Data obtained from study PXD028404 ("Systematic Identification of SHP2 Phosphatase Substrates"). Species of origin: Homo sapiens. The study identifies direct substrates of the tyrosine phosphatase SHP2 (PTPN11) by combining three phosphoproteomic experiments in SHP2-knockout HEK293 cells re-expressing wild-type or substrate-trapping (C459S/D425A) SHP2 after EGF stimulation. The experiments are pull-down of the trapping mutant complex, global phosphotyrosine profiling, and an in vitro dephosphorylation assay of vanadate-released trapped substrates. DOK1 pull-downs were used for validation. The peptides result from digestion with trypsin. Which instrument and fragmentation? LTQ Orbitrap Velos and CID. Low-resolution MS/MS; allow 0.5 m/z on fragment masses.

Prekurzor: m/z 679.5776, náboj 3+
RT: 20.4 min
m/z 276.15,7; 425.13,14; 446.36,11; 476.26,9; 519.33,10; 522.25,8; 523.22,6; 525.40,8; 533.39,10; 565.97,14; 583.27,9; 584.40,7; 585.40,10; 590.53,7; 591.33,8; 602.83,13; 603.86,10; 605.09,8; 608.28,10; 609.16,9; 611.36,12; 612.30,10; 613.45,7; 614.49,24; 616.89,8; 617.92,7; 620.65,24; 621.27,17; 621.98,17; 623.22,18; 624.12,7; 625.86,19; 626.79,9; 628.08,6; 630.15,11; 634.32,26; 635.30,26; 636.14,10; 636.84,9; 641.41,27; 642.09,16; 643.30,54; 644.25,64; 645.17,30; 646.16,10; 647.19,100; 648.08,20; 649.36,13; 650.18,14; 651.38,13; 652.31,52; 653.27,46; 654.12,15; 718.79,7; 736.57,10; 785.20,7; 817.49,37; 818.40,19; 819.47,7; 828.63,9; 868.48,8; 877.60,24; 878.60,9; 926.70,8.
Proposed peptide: ANS(+79.97)DDERPVAS(+79.97)DNDDEK
Posterior probability: 65%
Precursor neutral mass: 2035.711 Da
Marked peaks:
y2 276.15
y10++ 585.40
y13++ 785.20
y15++ 926.70
b5 583.27
b7 868.48
y12-H2O++ 718.79
b10-H3PO4++ 519.33
b11-H3PO4++ 602.83
precursor-H3PO4+++ 647.19